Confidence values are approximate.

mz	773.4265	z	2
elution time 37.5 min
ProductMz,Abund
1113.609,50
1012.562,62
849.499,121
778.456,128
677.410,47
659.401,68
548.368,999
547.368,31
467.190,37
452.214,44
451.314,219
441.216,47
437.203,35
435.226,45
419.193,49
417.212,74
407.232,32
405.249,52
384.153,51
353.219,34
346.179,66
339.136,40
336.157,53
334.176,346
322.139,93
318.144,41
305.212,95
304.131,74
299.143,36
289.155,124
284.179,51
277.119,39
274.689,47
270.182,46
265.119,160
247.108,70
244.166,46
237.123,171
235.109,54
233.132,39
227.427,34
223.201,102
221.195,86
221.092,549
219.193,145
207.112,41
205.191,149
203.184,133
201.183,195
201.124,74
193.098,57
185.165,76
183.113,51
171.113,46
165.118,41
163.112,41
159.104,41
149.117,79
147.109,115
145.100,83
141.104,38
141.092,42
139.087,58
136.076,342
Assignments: 451.314 -> y1+ | 548.368 -> y2+ | 677.410 -> y3+ | 778.456 -> y4+ | 849.499 -> y5+ | 1012.562 -> y6+ | 1113.609 -> y7+ | 221.092 -> b2+ | 334.176 -> b3+ | 659.401 -> y3-H2O+ | 193.098 -> a2+ | 171.113 -> internal-GL | 183.113 -> internal-VT-H2O | 201.124 -> internal-VT | 207.112 -> internal-YA-CO | 235.109 -> internal-YA | 237.123 -> internal-TY-CO | 247.108 -> internal-TY-H2O | 265.119 -> internal-TY | 270.182 -> internal-GLV | 318.144 -> internal-TYA-H2O | 336.157 -> internal-TYA | 435.226 -> internal-VTYA | 437.203 -> internal-TYAT | 136.076 -> immonium Y | 305.212 -> intact tag
Peptide: YGLVTYATEPK[+304.2054] 0.99
Mods: an iTRAQ 8-plex tag on K11; Molecular formula: C65[13C]7H112N15[15N]O21; Calculated monoisotopic mass: 1544.8393 Da; Error: -0.6 ppm; Cleavages seen: 9 of 10; Neutral mass: 1544.838 Da; Stretches of unproven order: Y1-G2

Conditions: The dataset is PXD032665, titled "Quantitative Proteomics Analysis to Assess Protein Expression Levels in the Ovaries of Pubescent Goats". The sample is from Capra hircus. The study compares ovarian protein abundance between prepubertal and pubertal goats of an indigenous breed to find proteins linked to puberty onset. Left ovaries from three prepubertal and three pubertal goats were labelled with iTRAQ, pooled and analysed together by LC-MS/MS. Proteolytic enzyme: trypsin. Instrument used: Q Exactive HF.